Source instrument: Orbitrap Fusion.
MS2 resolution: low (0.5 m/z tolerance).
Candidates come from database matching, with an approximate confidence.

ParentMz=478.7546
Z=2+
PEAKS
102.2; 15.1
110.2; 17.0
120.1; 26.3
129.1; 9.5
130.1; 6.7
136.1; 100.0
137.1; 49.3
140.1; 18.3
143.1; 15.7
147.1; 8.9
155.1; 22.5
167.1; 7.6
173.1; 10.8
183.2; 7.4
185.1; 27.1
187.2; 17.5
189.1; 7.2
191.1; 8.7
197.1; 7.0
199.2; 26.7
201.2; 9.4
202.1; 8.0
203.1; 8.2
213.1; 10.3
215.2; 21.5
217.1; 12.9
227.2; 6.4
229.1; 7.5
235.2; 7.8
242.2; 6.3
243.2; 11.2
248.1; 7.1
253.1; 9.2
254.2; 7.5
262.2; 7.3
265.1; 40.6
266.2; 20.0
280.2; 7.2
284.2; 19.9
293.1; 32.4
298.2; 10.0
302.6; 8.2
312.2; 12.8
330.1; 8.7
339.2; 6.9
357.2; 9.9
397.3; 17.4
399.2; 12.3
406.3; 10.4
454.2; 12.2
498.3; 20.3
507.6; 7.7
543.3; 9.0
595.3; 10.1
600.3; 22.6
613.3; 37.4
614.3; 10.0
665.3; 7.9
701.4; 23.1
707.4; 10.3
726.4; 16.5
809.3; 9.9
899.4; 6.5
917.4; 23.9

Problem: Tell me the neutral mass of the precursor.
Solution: It is 955.495 Da, since (m/z − 1.00728) × 2 gives that value.

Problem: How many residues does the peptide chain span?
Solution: 8 residues.

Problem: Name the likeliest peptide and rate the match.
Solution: ETLDTLEK[Label:13C(6)15N(2)] (99%)

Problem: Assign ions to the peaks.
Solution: 102.2 a1 | 155.1 y1 | 203.1 a2 | 213.1 b2-H2O | 284.2 y2 | 397.3 y3 | 498.3 y4 | 595.3 y5-H2O | 613.3 y5 | 614.3 y5 iso1 | 726.4 y6

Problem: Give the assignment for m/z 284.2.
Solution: The ion y2 accounts for m/z 284.2: the last 2 residues (EK), charge 1+.